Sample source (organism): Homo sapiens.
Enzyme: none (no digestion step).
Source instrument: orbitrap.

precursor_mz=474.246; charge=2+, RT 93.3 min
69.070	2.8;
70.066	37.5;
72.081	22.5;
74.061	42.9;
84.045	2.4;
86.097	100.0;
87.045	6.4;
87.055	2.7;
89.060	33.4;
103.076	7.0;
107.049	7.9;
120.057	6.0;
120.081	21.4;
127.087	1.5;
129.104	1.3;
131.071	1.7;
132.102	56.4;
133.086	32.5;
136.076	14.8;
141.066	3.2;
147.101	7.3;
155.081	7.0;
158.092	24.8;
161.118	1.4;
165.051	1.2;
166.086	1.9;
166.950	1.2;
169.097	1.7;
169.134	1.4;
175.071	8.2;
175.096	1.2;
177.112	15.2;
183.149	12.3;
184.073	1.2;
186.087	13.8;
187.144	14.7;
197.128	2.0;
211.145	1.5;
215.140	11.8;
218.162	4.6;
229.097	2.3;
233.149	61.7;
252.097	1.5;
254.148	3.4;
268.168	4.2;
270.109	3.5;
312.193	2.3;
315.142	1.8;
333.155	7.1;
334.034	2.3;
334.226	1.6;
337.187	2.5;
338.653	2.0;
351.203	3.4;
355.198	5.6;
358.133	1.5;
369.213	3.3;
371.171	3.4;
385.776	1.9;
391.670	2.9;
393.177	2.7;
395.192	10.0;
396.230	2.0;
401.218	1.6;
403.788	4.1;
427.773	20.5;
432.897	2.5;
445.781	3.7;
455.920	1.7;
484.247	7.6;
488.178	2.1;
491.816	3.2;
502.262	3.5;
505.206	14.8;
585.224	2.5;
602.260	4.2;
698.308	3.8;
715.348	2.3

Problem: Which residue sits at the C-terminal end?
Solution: Leucine or isoleucine, written L/I.

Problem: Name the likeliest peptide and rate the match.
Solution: NAFDGPITI (prob. 99%)

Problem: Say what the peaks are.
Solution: 70.066 -> imm(P), 74.061 -> imm(T), 86.097 -> imm(L/I), 87.055 -> a1, 120.081 -> imm(F), 127.087 -> internal GP-CO, 132.102 -> y1, 155.081 -> internal GP, 158.092 -> a2, 183.149 -> internal PI-CO, 186.087 -> b2, 211.145 -> internal PI, 215.140 -> y2-H2O, 233.149 -> y2, 268.168 -> internal GPI, 270.109 -> internal DGP, 312.193 -> internal PIT, 315.142 -> b3-H2O, 333.155 -> b3, 369.213 -> internal GPIT, 488.178 -> b5-NH3, 505.206 -> b5, 602.260 -> b6, 698.308 -> b7-NH3, 715.348 -> b7